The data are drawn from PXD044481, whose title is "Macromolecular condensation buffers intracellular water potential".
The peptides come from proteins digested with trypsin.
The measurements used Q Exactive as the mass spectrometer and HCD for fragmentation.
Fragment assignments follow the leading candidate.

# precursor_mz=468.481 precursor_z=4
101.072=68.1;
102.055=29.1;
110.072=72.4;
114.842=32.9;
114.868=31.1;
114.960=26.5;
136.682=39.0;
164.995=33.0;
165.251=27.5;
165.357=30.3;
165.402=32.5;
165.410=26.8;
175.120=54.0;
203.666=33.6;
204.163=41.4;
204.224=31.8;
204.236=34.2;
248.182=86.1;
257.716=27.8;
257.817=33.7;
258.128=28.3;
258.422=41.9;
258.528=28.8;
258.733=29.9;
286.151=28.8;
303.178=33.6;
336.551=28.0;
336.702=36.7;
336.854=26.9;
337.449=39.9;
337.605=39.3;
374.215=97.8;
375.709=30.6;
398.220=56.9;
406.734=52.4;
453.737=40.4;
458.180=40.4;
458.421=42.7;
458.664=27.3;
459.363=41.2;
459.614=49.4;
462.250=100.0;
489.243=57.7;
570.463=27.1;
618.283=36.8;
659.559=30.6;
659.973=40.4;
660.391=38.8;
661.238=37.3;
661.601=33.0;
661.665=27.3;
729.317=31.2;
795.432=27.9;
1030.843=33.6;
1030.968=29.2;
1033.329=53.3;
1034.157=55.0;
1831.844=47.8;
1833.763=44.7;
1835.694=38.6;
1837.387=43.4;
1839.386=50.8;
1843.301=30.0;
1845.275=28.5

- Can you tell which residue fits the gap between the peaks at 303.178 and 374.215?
  The gap amounts to 71.037; the matching residue is alanine (A) at residue mass 71.037.

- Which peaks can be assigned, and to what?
  imm Q at 101.072, imm E at 102.055, imm H at 110.072, y1 at 175.120, y2-NH3 at 286.151, y2 at 303.178, y3 at 374.215, b5 2+ at 398.220, b6-NH3 2+ at 453.737, b6 2+ at 462.250, y4 at 489.243, y5 at 618.283, y6-NH3 at 729.317, b5 at 795.432

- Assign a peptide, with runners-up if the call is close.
  #1 (tmt)-QSVNHQMAQEDAQR - very strong, 99%

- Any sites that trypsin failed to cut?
  No.